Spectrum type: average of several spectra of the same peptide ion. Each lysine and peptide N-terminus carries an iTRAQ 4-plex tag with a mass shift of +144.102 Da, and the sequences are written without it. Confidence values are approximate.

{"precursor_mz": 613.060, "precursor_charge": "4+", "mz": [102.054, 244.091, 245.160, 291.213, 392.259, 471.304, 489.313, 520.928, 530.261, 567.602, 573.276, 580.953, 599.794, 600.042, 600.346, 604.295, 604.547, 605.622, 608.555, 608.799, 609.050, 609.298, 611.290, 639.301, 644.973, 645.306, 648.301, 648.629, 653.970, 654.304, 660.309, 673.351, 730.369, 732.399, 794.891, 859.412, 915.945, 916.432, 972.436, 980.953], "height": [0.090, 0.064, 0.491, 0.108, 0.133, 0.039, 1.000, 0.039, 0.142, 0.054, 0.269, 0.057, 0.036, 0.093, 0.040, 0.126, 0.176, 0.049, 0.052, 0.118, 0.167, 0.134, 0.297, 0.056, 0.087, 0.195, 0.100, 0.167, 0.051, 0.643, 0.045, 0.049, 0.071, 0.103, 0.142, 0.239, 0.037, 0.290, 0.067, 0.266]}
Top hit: REDDVKANENEENEPTK [very high]
Formula: C92[13C]9H165N28[15N]3O39
Calculated mass: 2448.2094 Da
Matched intensity: 79%
Backbone bonds with an ion: 9 of 16
Order not fixed by the main ion series: R1-D4, V5-E9
Peak labels: {"y1": 291.213, "y2": 392.259, "y3": 489.313, "y3++": 245.160, "y5": 732.399, "b4": 660.309, "b9++": 673.351, "b10++": 730.369, "b11++": 794.891, "b11+++": 530.261, "b12++": 859.412, "b12+++": 573.276, "b13++": 916.432, "b13+++": 611.290, "b14++": 980.953, "b14+++": 654.304, "y3-H2O": 471.304, "y4-H2O": 600.346, "b14-NH3++": 972.436, "precursor-H2O++++": 608.555, "precursor-NH3++++": 608.799, "int. NE": 244.091, "E immonium": 102.054, "precursor-NH3++++ 13C": 609.050, "precursor-NH3++++ 13C2": 609.298}

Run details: Material from Plasmodium falciparum was analysed. Peptides were fragmented with HCD.